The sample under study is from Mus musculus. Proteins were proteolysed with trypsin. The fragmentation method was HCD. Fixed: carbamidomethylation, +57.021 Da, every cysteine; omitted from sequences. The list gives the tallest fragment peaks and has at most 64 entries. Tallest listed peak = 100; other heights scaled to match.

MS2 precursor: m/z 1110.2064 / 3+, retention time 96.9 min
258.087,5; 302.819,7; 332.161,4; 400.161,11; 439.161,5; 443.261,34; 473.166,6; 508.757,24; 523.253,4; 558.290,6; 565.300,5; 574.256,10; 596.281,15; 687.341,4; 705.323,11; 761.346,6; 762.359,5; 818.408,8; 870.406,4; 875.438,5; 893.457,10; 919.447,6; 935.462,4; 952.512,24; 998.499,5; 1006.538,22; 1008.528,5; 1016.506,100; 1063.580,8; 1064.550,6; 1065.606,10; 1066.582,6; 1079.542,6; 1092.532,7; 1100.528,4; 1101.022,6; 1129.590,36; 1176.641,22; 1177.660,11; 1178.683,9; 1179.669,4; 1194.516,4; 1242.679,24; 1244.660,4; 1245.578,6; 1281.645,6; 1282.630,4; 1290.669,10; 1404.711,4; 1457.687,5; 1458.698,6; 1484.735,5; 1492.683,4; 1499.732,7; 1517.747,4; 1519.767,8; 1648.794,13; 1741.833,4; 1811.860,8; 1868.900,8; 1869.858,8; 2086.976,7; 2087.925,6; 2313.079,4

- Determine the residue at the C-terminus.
  Lysine, i.e. K.

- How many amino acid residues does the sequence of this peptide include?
  Number of residues: 29.

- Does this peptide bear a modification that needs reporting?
  Affirmative: dioxidation on W18 and oxidation on M24.

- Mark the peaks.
  443.261 y4
558.290 y5 +D
705.323 y6 +M(ox)
818.408 y7 +I
919.447 y8 +T
1016.506 y9 +P
508.757 y9^2+
1129.590 y10 +L
565.300 y10^2+
1242.679 y11 +I
1517.747 y13 +GW(diox)
400.161 b3 +DFH
596.281 b5 +PV
893.457 b8 +PSI
1006.538 b9 +I
1176.641 b11 +GI
1290.669 b12 +N
1404.711 b13 +N
1519.767 b14 +D
1648.794 b15 +E
1811.860 b16 +Y
1868.900 b17 +G
2086.976 b18 +W(diox)
1100.528 b19^2+ +I
952.512 y9-CH4SO
998.499 y9-H2O
1178.683 y11-CH4SO
1499.732 y13-H2O
762.359 b7-H2O
875.438 b8-H2O
332.161 internal W(diox)I
439.161 internal YGW(diox)
473.166 internal NNDE
574.256 internal PTIM(ox)D
1101.022 b19^2+ isotope

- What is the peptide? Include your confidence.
  - DFHPVPSIIGINNDEYGW(diox)ILPTIM(ox)DPAQK (90%)

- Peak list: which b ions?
  b3, b5, b8, b9, b11, b12, b13, b14, b15, b16, b17, b18 and b19.

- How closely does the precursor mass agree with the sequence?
  -4.4 ppm, based on a calculated m/z of 1110.2113.